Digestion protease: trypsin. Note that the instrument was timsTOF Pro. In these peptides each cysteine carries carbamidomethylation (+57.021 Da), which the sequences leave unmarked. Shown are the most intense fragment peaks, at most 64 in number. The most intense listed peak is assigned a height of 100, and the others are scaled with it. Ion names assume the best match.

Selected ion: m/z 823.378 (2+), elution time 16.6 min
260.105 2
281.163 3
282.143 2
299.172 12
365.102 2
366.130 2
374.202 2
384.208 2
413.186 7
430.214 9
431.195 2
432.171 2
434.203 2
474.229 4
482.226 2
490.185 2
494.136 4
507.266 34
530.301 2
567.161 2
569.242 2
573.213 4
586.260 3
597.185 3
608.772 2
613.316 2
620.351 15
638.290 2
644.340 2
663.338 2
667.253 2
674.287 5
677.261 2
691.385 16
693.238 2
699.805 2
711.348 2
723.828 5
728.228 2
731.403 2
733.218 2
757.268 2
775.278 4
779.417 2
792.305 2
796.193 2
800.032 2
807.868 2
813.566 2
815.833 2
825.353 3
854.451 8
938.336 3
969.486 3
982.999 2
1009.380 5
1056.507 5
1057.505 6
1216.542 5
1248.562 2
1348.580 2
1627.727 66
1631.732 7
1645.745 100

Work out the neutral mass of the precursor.
From (m/z − 1.00728) × 2 we get 1644.741 Da.

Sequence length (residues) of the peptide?
Residue count: 14.

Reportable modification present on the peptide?
No modification to report.

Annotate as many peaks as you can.
1645.745 -> parent+, 507.266 -> y4+, 691.385 -> y6+, 620.351 -> y5+, 299.172 -> b3+, 430.214 -> b4+, 854.451 -> y7+, 413.186 -> b4-NH3+, 1057.505 -> y9+ isotope, 674.287 -> y11++, 1009.380 -> b9-NH3+, 1056.507 -> y9+, 723.828 -> y12++, 1216.542 -> y10+, 494.136 -> MCSD internal, 775.278 -> b7-NH3+, 573.213 -> b5-NH3+, 938.336 -> b8-NH3+, 969.486 -> y8+, 281.163 -> b3-H2O+, 677.261 -> b6+, 282.143 -> b3-NH3+, 792.305 -> b7+, 608.772 -> y10++, 366.130 -> SDY internal

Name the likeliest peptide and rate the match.
QAVMCSDYAIGQFR [very strong]